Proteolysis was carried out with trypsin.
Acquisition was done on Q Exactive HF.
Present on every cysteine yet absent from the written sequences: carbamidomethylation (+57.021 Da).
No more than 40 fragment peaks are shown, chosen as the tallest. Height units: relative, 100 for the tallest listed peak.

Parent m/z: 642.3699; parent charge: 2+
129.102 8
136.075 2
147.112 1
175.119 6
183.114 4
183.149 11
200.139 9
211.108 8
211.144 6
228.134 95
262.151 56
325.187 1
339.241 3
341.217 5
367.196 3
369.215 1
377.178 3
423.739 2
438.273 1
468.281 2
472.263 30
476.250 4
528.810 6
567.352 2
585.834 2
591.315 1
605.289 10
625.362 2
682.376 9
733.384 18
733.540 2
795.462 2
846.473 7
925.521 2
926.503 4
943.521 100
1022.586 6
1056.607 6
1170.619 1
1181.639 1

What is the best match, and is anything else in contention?
LNIPIKEVDSR
Confidence in the match: very strong, 99%

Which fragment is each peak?
943.521 [y(8)] | 228.134 [b(2)] | 262.151 [y(2)] | 472.263 [y(8) 2+] | 733.384 [y(6)] | 183.149 [IP-CO internal] | 605.289 [y(5)] | 682.376 [PIKEVD internal] | 200.139 [a(2)] | 211.108 [b(2)-NH3] | 846.473 [y(7)] | 528.810 [y(9) 2+] | 175.119 [y(1)] | 1056.607 [y(9)] | 211.144 [IP internal] | 1022.586 [b(9)] | 341.217 [b(3)] | 926.503 [y(8)-NH3] | 476.250 [y(4)] | 377.178 [y(3)] | 339.241 [PIK internal] | 367.196 [y(6) 2+] | 423.739 [y(7) 2+] | 468.281 [PIKE internal] | 925.521 [y(8)-H2O] | 585.834 [y(10) 2+] | 567.352 [PIKEV internal] | 325.187 [NIP internal] | 438.273 [b(4)]